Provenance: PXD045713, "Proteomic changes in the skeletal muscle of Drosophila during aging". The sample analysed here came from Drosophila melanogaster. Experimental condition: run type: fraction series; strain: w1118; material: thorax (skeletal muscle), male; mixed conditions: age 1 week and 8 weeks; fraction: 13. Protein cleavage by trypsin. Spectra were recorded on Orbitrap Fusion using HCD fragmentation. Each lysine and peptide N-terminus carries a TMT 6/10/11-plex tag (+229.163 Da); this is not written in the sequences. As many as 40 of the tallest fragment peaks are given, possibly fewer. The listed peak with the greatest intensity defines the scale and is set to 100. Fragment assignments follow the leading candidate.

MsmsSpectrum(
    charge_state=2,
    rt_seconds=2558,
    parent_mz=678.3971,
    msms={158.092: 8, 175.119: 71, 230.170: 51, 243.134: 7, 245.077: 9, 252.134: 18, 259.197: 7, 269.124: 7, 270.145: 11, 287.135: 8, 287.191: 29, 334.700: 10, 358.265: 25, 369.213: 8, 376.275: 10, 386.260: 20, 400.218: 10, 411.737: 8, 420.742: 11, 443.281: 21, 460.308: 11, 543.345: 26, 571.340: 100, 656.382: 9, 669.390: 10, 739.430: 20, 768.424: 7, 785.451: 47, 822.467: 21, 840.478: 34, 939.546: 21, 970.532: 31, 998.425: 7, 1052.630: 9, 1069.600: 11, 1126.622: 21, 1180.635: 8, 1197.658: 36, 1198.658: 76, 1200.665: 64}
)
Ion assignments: {"y1-NH3": 158.09, "y1": 175.12, "intact tag": 230.17, "int. LE": 243.13, "int. PAT-H2O": 252.13, "a1": 259.20, "int. PAT": 270.15, "y2-NH3": 287.14, "b1": 287.19, "a2": 358.27, "int. PATV": 369.21, "b2": 386.26, "y3-NH3": 400.22, "b3": 443.28, "a4": 543.35, "b4": 571.34, "precursor-H2O 2+": 669.39, "b6": 739.43, "y7-NH3": 768.42, "y7": 785.45, "b7-H2O": 822.47, "b7": 840.48, "b8": 939.55, "y9": 970.53, "b9": 1052.63, "y10": 1069.60}
Interpretation: GVGQPATVLER
Confidence: secure, 99%
Modifications: only the fixed ones
Theoretical neutral mass: 1354.7772 Da
Mass error: +1.8 ppm
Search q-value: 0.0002
Source protein: LD16826p (Dmel\CG8569, Q7K264)
Position in protein: 20-30
Measured neutral mass: 1354.780 Da